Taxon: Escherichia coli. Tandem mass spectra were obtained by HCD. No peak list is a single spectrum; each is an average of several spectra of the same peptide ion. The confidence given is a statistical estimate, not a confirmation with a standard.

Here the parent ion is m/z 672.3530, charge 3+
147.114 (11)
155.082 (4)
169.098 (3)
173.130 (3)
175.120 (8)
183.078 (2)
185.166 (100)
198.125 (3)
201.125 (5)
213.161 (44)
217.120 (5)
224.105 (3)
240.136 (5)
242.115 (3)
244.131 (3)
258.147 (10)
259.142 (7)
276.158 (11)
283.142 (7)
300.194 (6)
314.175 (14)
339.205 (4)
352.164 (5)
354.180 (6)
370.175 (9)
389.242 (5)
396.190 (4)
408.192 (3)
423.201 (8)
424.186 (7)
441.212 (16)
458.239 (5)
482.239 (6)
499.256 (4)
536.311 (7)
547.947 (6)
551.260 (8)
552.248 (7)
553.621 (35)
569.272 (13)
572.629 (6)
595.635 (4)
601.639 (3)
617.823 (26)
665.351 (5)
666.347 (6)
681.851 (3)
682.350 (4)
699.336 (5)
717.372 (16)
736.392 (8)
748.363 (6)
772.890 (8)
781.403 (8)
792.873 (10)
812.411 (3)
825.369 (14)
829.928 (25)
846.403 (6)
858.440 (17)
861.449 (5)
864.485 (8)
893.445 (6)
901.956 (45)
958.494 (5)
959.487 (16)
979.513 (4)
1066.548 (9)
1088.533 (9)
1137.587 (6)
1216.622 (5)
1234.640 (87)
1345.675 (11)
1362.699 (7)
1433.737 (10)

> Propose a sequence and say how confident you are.
VLSGPQAQPASDKAEFIEK
ID confidence: 99%

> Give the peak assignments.
y1 147.114 | internal GP 155.082 | internal PA 169.098 | internal LS-CO 173.130 | a2 185.166 | internal LS 201.125 | b2 213.161 | internal SGP-H2O 224.105 | internal SGP 242.115 | internal DK 244.131 | y2-H2O 258.147 | y2 276.158 | internal GPQ 283.142 | b3 300.194 | b4-H2O 339.205 | internal GPQA 354.180 | internal SGPQ 370.175 | y3 389.242 | internal PASDK 499.256 | y4 536.311 | y16+++ 572.629 | y17+++ 601.639 | y11++ 617.823 | y5 665.351 | prec-H2O+++ 666.347 | y12++ 681.851 | y12++ M+1 682.350 | y13++ 717.372 | y6 736.392 | y14-NH3++ 772.890 | y15++ 829.928 | y16++ 858.440 | b9-NH3 861.449 | y7 864.485 | y17-NH3++ 893.445 | y17++ 901.956 | y18++ 958.494 | y8 979.513 | y9 1066.548 | y10 1137.587 | y11-H2O 1216.622 | y11 1234.640 | y12-NH3 1345.675 | y12 1362.699 | y13 1433.737